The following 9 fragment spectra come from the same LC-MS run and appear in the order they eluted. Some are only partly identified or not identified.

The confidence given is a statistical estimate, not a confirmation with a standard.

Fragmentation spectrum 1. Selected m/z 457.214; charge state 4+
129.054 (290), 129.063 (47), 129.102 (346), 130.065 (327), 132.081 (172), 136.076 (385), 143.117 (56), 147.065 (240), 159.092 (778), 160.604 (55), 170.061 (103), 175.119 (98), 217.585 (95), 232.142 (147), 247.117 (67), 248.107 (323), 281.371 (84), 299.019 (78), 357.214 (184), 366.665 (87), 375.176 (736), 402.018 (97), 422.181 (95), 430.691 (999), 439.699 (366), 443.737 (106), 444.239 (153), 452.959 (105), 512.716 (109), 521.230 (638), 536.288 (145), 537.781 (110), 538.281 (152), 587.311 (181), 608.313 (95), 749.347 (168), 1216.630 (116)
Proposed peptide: KIDQNWYEGEH(+57.02)HGR - 0.20; alternatively KIDQNWYEGEHH(+57.02)GR - 0.20; alternatively something unlisted - 0.60
Fragment ions (first sequence):
129.054 290 ?
129.063 47 ?
129.102 346 ?
130.065 327 ?
132.081 172 ?
136.076 385 imm. Y
143.117 56 ?
147.065 240 ?
159.092 778 imm. W
160.604 55 ?
170.061 103 ?
175.119 98 y1
217.585 95 ?
232.142 147 y2
247.117 67 ?
248.107 323 ?
281.371 84 ?
299.019 78 ?
357.214 184 b3
366.665 87 y6-NH3(2+)
375.176 736 y6(2+)
402.018 97 ?
422.181 95 ?
430.691 999 y7-H2O(2+)
439.699 366 y7(2+)
443.737 106 ?
444.239 153 ?
452.959 105 precursor-NH3(4+)
512.716 109 y8-NH3(2+)
521.230 638 y8(2+)
536.288 145 ?
537.781 110 ?
538.281 152 ?
587.311 181 ?
608.313 95 ?
749.347 168 y6
1216.630 116 ?

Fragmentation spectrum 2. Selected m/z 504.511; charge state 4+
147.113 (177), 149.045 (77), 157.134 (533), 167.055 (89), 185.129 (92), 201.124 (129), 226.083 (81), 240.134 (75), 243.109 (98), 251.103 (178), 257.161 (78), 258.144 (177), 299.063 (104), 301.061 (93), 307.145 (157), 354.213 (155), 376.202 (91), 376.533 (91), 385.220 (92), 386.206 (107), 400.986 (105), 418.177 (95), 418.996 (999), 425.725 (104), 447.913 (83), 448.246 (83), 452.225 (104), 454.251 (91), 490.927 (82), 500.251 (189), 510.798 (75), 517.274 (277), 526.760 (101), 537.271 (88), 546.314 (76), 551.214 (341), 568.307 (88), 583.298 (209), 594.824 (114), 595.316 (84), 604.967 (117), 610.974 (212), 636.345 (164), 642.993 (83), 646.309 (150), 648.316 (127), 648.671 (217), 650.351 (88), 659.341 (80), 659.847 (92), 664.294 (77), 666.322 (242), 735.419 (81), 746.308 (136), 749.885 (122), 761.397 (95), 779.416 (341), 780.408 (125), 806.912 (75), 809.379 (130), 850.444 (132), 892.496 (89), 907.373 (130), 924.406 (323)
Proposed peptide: ALEH(+57.02)KVDLKDYENQQK - 0.35; alternatively (+57.02)-ALEHKVDLKDYENQQK - 0.30; alternatively ALEHK(+57.02)VDLKDYENQQK - 0.05; alternatively something unlisted - 0.30
Fragment ions (first sequence):
147.113 177 y1
149.045 77 ?
157.134 533 a2
167.055 89 ?
185.129 92 b2
201.124 129 ?
226.083 81 ?
240.134 75 ?
243.109 98 internal NQ
251.103 178 ?
257.161 78 y2-H2O
258.144 177 y2-NH3
299.063 104 ?
301.061 93 ?
307.145 157 ?
354.213 155 ?
376.202 91 ?
376.533 91 ?
385.220 92 y3-H2O
386.206 107 y3-NH3
400.986 105 ?
418.177 95 ?
418.996 999 ?
425.725 104 b7(2+)
447.913 83 ?
448.246 83 ?
452.225 104 internal EH(+57.02)K
454.251 91 ?
490.927 82 ?
500.251 189 b12(3+)
510.798 75 ?
517.274 277 y4
526.760 101 y8(2+)
537.271 88 ?
546.314 76 b9(2+)
551.214 341 ?
568.307 88 ?
583.298 209 y9(2+)
594.824 114 b10-H2O(2+)
595.316 84 b10-NH3(2+)
604.967 117 ?
610.974 212 y14(3+)
636.345 164 b5
642.993 83 ?
646.309 150 y5
648.316 127 ?
648.671 217 y15(3+)
650.351 88 ?
659.341 80 ?
659.847 92 ?
664.294 77 ?
666.322 242 ?
735.419 81 b6
746.308 136 ?
749.885 122 b12(2+)
761.397 95 ?
779.416 341 ?
780.408 125 ?
806.912 75 b13(2+)
809.379 130 y6
850.444 132 b7
892.496 89 ?
907.373 130 y7-NH3
924.406 323 y7

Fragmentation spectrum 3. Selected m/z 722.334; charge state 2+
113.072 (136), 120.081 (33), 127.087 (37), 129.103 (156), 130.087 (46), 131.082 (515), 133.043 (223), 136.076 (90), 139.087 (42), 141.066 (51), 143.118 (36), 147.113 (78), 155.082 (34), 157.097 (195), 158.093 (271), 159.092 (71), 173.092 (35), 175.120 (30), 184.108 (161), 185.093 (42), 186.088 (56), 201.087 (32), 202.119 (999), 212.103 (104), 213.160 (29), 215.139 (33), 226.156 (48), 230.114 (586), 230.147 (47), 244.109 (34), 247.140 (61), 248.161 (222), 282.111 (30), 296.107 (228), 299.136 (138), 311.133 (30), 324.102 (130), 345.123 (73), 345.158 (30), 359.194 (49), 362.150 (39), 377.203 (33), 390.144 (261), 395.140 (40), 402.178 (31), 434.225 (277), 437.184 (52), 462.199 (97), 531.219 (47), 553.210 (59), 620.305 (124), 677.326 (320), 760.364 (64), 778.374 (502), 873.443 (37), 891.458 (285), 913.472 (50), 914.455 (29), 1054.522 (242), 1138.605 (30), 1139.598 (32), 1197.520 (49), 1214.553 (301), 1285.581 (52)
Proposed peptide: (+57.02)-TAC(+57.02)YITGWGETK - 0.85; alternatively something unlisted - 0.15
Fragment ions:
113.072 136 ?
120.081 33 ?
127.087 37 ?
129.103 156 y1-H2O
130.087 46 y1-NH3
131.082 515 a1
133.043 223 imm. C(cam)
136.076 90 imm. Y
139.087 42 ?
141.066 51 ?
143.118 36 ?
147.113 78 y1
155.082 34 ?
157.097 195 ?
158.093 271 ?
159.092 71 imm. W
173.092 35 ?
175.120 30 ?
184.108 161 ?
185.093 42 ?
186.088 56 ?
201.087 32 ?
202.119 999 a2
212.103 104 b2-H2O
213.160 29 ?
215.139 33 internal IT
226.156 48 ?
230.114 586 b2
230.147 47 y2-H2O
244.109 34 internal GW
247.140 61 ?
248.161 222 y2
282.111 30 ?
296.107 228 internal C(+57.02)Y-CO
299.136 138 ?
311.133 30 ?
324.102 130 internal C(+57.02)Y
345.123 73 ?
345.158 30 internal TGW
359.194 49 y3-H2O
362.150 39 a3
377.203 33 y3
390.144 261 b3
395.140 40 internal AC(+57.02)Y
402.178 31 internal TGWG
434.225 277 y4
437.184 52 internal C(+57.02)YI
462.199 97 ?
531.219 47 ?
553.210 59 b4
620.305 124 y5
677.326 320 y6
760.364 64 y7-H2O
778.374 502 y7
873.443 37 y8-H2O
891.458 285 y8
913.472 50 ?
914.455 29 ?
1054.522 242 y9
1138.605 30 ?
1139.598 32 ?
1197.520 49 y10-NH3
1214.553 301 y10
1285.581 52 y11

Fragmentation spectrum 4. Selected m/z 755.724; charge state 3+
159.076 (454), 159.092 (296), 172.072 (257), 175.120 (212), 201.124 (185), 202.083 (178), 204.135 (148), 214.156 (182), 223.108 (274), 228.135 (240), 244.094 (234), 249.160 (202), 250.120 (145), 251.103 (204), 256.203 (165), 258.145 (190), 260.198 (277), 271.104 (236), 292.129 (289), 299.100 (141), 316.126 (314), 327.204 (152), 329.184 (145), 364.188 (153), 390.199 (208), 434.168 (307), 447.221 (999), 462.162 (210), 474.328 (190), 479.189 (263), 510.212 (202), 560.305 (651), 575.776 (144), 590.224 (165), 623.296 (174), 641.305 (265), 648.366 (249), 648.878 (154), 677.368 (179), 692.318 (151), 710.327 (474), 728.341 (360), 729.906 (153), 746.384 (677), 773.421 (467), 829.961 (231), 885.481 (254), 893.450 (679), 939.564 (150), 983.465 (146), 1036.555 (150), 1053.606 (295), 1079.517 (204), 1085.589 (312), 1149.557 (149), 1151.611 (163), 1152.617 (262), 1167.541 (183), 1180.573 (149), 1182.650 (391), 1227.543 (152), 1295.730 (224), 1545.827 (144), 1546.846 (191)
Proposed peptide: SGGNYQISYLENSAH(+57.02)LTILK - 0.70; alternatively something unlisted - 0.30
Fragment ions:
159.076 454 ?
159.092 296 ?
172.072 257 ?
175.120 212 ?
201.124 185 ?
202.083 178 b3
204.135 148 ?
214.156 182 ?
223.108 274 ?
228.135 240 ?
244.094 234 ?
249.160 202 ?
250.120 145 ?
251.103 204 ?
256.203 165 ?
258.145 190 ?
260.198 277 y2
271.104 236 ?
292.129 289 ?
299.100 141 b4-NH3
316.126 314 b4
327.204 152 ?
329.184 145 internal QIS
364.188 153 internal ISY
390.199 208 ?
434.168 307 ?
447.221 999 ?
462.162 210 b5-NH3
474.328 190 y4
479.189 263 b5
510.212 202 ?
560.305 651 ?
575.776 144 ?
590.224 165 b6-NH3
623.296 174 ?
641.305 265 ?
648.366 249 y11(2+)
648.878 154 ?
677.368 179 ?
692.318 151 ?
710.327 474 ?
728.341 360 ?
729.906 153 y12(2+)
746.384 677 ?
773.421 467 y13(2+)
829.961 231 y14(2+)
885.481 254 y15-NH3(2+)
893.450 679 ?
939.564 150 y8
983.465 146 ?
1036.555 150 ?
1053.606 295 y9
1079.517 204 ?
1085.589 312 ?
1149.557 149 ?
1151.611 163 ?
1152.617 262 ?
1167.541 183 ?
1180.573 149 ?
1182.650 391 y10
1227.543 152 ?
1295.730 224 y11
1545.827 144 y13
1546.846 191 ?

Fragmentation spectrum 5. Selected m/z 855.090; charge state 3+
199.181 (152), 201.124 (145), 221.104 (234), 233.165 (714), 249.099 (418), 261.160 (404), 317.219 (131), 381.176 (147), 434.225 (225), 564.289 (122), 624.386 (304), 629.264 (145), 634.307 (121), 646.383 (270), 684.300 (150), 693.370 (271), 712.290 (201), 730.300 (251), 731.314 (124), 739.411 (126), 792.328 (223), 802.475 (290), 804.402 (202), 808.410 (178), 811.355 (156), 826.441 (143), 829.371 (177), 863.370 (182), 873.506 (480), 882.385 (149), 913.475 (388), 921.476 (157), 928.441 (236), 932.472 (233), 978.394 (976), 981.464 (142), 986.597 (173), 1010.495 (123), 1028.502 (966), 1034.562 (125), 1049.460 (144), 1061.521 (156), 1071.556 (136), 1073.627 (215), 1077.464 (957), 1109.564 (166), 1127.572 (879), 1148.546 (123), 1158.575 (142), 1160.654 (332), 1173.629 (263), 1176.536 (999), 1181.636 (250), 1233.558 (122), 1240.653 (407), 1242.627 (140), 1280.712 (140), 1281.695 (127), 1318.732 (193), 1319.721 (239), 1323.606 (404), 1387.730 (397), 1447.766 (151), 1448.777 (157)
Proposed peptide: GIFC(+57.02)RPK(+57.02)SVVDAVGM(+15.99)SHSSGASLQ - 0.15; alternatively GIFC(+57.02)RPKSVVD(+57.02)AVGM(+15.99)SHSSGASLQ - 0.10; alternatively MAGAAALSGTPEGLGRGDPEEAHGRR - 0.05; alternatively something unlisted - 0.70
Fragment ions (first sequence):
199.181 152 ?
201.124 145 ?
221.104 234 ?
233.165 714 ?
249.099 418 ?
261.160 404 ?
317.219 131 ?
381.176 147 ?
434.225 225 ?
564.289 122 ?
624.386 304 ?
629.264 145 ?
634.307 121 b5
646.383 270 ?
684.300 150 ?
693.370 271 ?
712.290 201 ?
730.300 251 ?
731.314 124 ?
739.411 126 ?
792.328 223 ?
802.475 290 ?
804.402 202 ?
808.410 178 ?
811.355 156 ?
826.441 143 ?
829.371 177 ?
863.370 182 ?
873.506 480 ?
882.385 149 ?
913.475 388 ?
921.476 157 ?
928.441 236 ?
932.472 233 ?
978.394 976 ?
981.464 142 ?
986.597 173 ?
1010.495 123 ?
1028.502 966 ?
1034.562 125 ?
1049.460 144 ?
1061.521 156 ?
1071.556 136 ?
1073.627 215 ?
1077.464 957 y11
1109.564 166 ?
1127.572 879 ?
1148.546 123 ?
1158.575 142 ?
1160.654 332 ?
1173.629 263 ?
1176.536 999 y12
1181.636 250 ?
1233.558 122 ?
1240.653 407 ?
1242.627 140 ?
1280.712 140 ?
1281.695 127 ?
1318.732 193 ?
1319.721 239 ?
1323.606 404 ?
1387.730 397 b12
1447.766 151 ?
1448.777 157 ?

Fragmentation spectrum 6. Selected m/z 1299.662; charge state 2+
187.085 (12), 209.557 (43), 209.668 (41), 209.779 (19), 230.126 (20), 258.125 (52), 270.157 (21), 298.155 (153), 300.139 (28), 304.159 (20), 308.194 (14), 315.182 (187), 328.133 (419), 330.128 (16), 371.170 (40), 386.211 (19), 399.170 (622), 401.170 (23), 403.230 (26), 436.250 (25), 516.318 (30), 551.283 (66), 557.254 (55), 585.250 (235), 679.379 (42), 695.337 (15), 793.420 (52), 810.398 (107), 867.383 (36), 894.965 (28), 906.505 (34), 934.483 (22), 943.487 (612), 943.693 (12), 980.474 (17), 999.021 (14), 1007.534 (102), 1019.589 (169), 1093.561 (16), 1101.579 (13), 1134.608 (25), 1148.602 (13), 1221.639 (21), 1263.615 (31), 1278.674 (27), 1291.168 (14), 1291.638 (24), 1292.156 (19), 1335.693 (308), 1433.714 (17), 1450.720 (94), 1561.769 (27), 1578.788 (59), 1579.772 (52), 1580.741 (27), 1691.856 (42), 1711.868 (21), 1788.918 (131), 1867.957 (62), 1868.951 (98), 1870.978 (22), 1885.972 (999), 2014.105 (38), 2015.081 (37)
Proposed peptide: C(+39.99)ALAWKPPLQDGGSDIINYIVER - 0.70; alternatively something unlisted - 0.30
Fragment ions:
187.085 12 ?
209.557 43 ?
209.668 41 ?
209.779 19 ?
230.126 20 ?
258.125 52 internal AW
270.157 21 ?
298.155 153 ?
300.139 28 a3
304.159 20 y2
308.194 14 ?
315.182 187 internal WK
328.133 419 b3
330.128 16 ?
371.170 40 ?
386.211 19 ?
399.170 622 b4
401.170 23 ?
403.230 26 y3
436.250 25 ?
516.318 30 y4
551.283 66 internal PPLQD
557.254 55 a5
585.250 235 b5
679.379 42 y5
695.337 15 b6-H2O
793.420 52 y6
810.398 107 b7
867.383 36 ?
894.965 28 y16(2+)
906.505 34 y7
934.483 22 y17-H2O(2+)
943.487 612 y17(2+)
943.693 12 ?
980.474 17 ?
999.021 14 y18-NH3(2+)
1007.534 102 y18(2+)
1019.589 169 y8
1093.561 16 ?
1101.579 13 ?
1134.608 25 y9
1148.602 13 b10
1221.639 21 y10
1263.615 31 b11
1278.674 27 y11
1291.168 14 ?
1291.638 24 ?
1292.156 19 ?
1335.693 308 y12
1433.714 17 ?
1450.720 94 y13
1561.769 27 y14-NH3
1578.788 59 y14
1579.772 52 ?
1580.741 27 ?
1691.856 42 y15
1711.868 21 ?
1788.918 131 y16
1867.957 62 y17-H2O
1868.951 98 y17-NH3
1870.978 22 ?
1885.972 999 y17
2014.105 38 ?
2015.081 37 ?

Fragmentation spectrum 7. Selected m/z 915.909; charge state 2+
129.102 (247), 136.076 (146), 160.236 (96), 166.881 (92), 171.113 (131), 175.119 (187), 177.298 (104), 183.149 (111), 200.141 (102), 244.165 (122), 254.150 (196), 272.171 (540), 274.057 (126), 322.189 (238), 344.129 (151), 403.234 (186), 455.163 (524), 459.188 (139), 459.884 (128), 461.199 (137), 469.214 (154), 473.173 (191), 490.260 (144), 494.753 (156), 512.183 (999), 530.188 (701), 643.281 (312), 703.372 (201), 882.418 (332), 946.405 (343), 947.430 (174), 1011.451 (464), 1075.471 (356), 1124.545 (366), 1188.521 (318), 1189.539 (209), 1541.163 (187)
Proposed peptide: C(+39.99)DITGLLEGQEYM(+15.99)FR - 0.70; alternatively something unlisted - 0.30
Fragment ions:
129.102 247 ?
136.076 146 imm. Y
160.236 96 ?
166.881 92 ?
171.113 131 internal GL
175.119 187 y1
177.298 104 ?
183.149 111 ?
200.141 102 ?
244.165 122 ?
254.150 196 ?
272.171 540 ?
274.057 126 ?
322.189 238 y2
344.129 151 a3
403.234 186 ?
455.163 524 b4-H2O
459.188 139 ?
459.884 128 ?
461.199 137 ?
469.214 154 y3
473.173 191 b4
490.260 144 ?
494.753 156 ?
512.183 999 b5-H2O
530.188 701 b5
643.281 312 b6
703.372 201 ?
882.418 332 y7-CH4SO
946.405 343 y7
947.430 174 ?
1011.451 464 y8-CH4SO
1075.471 356 y8
1124.545 366 y9-CH4SO
1188.521 318 y9
1189.539 209 ?
1541.163 187 ?

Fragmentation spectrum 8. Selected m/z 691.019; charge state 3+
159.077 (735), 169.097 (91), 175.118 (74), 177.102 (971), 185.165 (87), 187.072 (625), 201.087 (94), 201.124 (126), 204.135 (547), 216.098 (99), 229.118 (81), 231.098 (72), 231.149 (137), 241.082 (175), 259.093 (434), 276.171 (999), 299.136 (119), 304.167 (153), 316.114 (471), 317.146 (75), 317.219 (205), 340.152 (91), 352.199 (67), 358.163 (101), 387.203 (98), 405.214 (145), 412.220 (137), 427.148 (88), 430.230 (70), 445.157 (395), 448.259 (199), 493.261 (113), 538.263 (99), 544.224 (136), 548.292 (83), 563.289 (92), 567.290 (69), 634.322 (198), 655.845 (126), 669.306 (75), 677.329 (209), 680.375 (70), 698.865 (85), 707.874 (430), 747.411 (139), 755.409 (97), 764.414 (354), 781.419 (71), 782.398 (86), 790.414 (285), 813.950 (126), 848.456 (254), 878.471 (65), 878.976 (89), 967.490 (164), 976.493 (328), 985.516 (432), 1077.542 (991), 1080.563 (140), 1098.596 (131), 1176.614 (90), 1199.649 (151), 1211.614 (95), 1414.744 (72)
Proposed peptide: unknown

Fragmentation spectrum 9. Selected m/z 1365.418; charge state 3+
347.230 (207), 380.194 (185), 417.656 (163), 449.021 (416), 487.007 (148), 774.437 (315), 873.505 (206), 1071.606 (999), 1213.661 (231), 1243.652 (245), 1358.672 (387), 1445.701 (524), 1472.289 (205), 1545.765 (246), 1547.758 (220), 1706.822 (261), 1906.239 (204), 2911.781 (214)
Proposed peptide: AIFILNEANNLGLLDPNSVSLIILVSDGDPTVGELQLSK with an M+2 precursor - 0.60; alternatively something unlisted - 0.40
Fragment ions:
347.230 207 y3
380.194 185 ?
417.656 163 ?
449.021 416 ?
487.007 148 ?
774.437 315 y7
873.505 206 y8
1071.606 999 y10
1213.661 231 b11
1243.652 245 y12
1358.672 387 y13
1445.701 524 y14
1472.289 205 ?
1545.765 246 ?
1547.758 220 ?
1706.822 261 ?
1906.239 204 ?
2911.781 214 ?

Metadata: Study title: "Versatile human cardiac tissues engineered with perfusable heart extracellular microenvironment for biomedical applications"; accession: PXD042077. Taxonomy: Sus scrofa domesticus. The sample: material: decellularized heart extracellular matrix hydrogel. The proteins underwent trypsin digestion. These are HCD spectra acquired on Q Exactive HF.